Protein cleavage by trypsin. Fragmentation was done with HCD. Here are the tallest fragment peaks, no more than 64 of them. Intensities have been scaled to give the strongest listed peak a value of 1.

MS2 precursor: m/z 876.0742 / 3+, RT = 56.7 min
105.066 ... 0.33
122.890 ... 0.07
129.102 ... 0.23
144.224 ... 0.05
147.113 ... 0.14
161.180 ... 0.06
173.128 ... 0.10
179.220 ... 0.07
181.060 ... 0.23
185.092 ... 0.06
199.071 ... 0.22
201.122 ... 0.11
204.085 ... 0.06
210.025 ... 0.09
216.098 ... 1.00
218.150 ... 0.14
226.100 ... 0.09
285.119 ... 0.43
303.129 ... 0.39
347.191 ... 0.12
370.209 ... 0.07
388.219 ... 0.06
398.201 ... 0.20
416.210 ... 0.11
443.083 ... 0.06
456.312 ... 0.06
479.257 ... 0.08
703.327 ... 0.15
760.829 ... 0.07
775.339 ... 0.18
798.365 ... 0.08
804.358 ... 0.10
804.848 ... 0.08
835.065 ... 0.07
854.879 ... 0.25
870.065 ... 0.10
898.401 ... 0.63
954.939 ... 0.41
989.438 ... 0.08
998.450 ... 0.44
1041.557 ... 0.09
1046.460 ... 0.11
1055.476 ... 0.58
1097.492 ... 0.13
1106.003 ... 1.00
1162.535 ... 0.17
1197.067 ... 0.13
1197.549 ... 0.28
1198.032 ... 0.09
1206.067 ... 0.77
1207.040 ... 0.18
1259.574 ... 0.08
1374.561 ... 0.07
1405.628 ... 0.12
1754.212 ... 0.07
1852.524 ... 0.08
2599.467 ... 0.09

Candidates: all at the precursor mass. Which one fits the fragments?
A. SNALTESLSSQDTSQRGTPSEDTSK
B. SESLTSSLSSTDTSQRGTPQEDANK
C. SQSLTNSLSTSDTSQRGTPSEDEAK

Answer: C

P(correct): 99%
Fragment matches: y(1)-H2O 129.102, y(1) 147.113, internal PS 185.092, b(2)-NH3 199.071, y(2)-NH3 201.122, b(2) 216.098, y(2) 218.150, b(3)-H2O 285.119, b(3) 303.129, y(3) 347.191, a(4) 388.219, b(4)-H2O 398.201, b(4) 416.210, y(13)²⁺ 703.327, y(7) 775.339, y(15)²⁺ 804.358, y(16)²⁺ 854.879, prec-H2O³⁺ 870.065, y(17)²⁺ 898.401, y(18)²⁺ 954.939, y(19)-H2O²⁺ 989.438, y(19)²⁺ 998.450, y(20)-H2O²⁺ 1046.460, y(20)²⁺ 1055.476, y(21)-NH3²⁺ 1097.492, y(21)²⁺ 1106.003, y(22)²⁺ 1162.535, y(23)-H2O²⁺ 1197.067, y(23)-NH3²⁺ 1197.549, y(23)²⁺ 1206.067, y(13) 1405.628